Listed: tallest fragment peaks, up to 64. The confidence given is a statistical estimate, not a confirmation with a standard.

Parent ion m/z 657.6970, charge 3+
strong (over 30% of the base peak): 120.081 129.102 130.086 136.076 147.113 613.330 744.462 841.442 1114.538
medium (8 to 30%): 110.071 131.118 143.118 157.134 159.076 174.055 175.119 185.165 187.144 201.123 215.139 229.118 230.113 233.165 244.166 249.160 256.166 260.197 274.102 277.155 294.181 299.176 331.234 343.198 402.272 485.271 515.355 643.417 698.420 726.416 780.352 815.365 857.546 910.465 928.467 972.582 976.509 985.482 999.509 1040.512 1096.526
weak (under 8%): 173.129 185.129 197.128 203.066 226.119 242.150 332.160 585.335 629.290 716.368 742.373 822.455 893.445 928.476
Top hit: VLRDEIDSADITQLAALK, probability 99%
Modifications: none
Theoretical neutral mass: 1970.0684 Da
Backbone bonds with an ion: 13 of 17
Protein match: Double-strand break repair protein (LOC118263515, A0A2H1WIB5)
Neutral mass: 1970.069 Da
Peaks accounted for: {"147.113": "y1", "260.197": "y2", "331.234": "y3", "402.272": "y4", "515.355": "y5", "643.417": "y6", "744.462": "y7", "857.546": "y8", "972.582": "y9", "613.330": "b5", "726.416": "b6", "841.442": "b7", "928.476": "b8", "999.509": "b9", "1114.538": "b10", "129.102": "y1-H2O", "130.086": "y1-NH3", "910.465": "b8-H2O", "1096.526": "b10-H2O", "185.165": "a2", "585.335": "a5", "698.420": "a6", "157.134": "LA-CO internal", "159.076": "SA internal", "185.129": "LA internal", "187.144": "IT-CO internal", "197.128": "IT-H2O internal", "201.123": "ID-CO internal", "203.066": "DS internal", "215.139": "IT internal", "229.118": "ID internal", "230.113": "TQ internal", "242.150": "QL internal", "256.166": "LAA internal", "274.102": "DSA internal", "343.198": "ITQ internal"}

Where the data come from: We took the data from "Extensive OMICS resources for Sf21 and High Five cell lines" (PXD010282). The study covers Spodoptera frugiperda and Trichoplusia ni. Experimental condition: strain: Sf21; material: cells; extract: tryptic peptides, high pH reversed-phase prefractionated; method: MaxQuant Andromeda peak list, HCD FTMS. The proteins underwent trypsin digestion. Note that fragments of known charge are reported as if singly charged.